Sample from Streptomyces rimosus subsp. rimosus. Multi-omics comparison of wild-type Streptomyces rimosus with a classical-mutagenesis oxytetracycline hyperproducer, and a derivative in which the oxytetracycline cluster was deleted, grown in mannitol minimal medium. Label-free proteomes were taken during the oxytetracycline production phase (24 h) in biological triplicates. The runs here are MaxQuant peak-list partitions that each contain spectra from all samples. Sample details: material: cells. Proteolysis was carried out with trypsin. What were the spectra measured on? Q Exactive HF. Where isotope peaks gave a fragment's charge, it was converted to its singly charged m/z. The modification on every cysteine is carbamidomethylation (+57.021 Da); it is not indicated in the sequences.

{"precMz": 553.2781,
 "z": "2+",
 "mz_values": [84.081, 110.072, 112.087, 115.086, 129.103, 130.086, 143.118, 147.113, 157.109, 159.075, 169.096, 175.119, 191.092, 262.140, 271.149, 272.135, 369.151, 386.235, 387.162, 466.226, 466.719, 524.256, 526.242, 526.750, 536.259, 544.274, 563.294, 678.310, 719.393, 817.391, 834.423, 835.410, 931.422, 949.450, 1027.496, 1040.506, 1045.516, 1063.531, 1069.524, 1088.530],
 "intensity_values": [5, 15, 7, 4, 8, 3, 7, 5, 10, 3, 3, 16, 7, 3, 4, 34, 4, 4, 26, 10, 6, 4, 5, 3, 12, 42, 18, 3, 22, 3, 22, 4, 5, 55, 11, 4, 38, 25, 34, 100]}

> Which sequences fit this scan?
{"RDDRPGFSR": "99%"}

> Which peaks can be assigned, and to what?
imm R-NH3 (112.087), y1-H2O (157.109), y1 (175.119), b2 (272.135), b3-H2O (369.151), b3 (387.162), b8(2+) (466.226), y8-NH3(2+) (466.719), b4-NH3 (526.242), precursor-H2O(2+) (544.274), y5 (563.294), y6 (719.393), y7-NH3 (817.391), y7 (834.423), y8 (949.450)

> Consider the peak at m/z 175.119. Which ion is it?
m/z: 175.119 | Ion: y1 | Description: the last residue (R), charge 1+

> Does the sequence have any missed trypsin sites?
1, namely after R1.

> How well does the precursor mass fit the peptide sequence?
Compared with the calculated m/z (553.2785), the error amounts to -0.7 ppm.